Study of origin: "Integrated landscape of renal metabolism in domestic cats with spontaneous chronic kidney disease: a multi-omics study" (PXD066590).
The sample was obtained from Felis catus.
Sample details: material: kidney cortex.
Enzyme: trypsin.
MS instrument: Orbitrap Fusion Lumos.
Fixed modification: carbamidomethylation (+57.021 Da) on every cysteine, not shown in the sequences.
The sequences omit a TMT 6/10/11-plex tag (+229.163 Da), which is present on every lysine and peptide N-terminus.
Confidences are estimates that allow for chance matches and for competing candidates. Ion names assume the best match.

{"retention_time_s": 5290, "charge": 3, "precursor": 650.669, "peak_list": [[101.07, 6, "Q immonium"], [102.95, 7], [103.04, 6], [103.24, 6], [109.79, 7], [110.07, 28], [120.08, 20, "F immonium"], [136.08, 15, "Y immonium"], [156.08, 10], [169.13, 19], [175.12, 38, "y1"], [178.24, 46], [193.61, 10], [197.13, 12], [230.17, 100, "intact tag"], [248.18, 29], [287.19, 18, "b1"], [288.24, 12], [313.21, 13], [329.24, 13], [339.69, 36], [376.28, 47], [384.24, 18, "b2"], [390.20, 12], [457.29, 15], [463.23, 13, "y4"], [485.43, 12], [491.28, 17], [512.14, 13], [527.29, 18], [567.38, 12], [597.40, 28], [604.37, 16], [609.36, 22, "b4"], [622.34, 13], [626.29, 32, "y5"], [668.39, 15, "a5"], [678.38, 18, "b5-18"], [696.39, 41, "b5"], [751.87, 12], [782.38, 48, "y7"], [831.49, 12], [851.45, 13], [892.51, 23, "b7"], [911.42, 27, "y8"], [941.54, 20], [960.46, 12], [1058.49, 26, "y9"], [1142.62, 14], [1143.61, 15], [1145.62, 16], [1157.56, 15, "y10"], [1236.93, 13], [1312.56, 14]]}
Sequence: GPPQSPVFEGVYSNSR
Est. probability: 99%
Competing matches: -
Modified residues: only the fixed ones
Monoisotopic mass: 1948.9846 Da
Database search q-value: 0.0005
Source protein: Sm domain-containing protein (ATXN2L, A0ABI7Z3K6)
Species: Felis catus
Order not shown by the fragments: P3-Q4, G10-V11, S13-S15